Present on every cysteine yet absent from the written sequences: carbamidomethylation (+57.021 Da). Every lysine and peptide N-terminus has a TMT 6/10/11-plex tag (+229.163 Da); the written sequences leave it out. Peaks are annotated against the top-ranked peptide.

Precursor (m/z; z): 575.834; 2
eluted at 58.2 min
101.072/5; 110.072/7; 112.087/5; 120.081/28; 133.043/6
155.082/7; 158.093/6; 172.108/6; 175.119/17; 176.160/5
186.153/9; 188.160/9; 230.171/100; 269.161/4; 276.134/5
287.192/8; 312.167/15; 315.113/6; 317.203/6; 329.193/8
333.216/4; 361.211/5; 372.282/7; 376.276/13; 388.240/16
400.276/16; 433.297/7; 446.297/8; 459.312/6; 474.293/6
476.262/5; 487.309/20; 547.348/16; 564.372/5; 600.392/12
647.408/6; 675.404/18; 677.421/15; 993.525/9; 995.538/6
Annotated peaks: intact tag (230.17); Imm-F (120.08); b4 (675.40); y1 (175.12); b2 (400.28); b3 (547.35); y3-NH3 (312.17); y3 (329.19); b1 (287.19); a2 (372.28); y1-NH3 (158.09); a4 (647.41); y4 (476.26); Imm-R-NH3 (112.09); Imm-Q (101.07)
Call: GLFQFPGR - firm
PTMs: only the fixed ones
Elemental formula: C52[13C]4H84N13[15N]O12
Matched intensity: 56%
Bonds covered: 6 of 7
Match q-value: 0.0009
Source protein: Obscurin (Obscn, A2AAJ9)
Protein positions: 8318-8325
Protein's organism: Mus musculus
Neutral mass: 1149.653 Da

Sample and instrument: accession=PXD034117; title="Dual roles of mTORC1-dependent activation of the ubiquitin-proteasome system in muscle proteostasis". Species of origin: Mus musculus. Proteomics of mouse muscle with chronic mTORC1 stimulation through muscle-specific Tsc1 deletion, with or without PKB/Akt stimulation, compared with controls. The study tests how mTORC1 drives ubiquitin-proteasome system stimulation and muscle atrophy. Protease for the digest: trypsin. Data acquired on Q Exactive HF.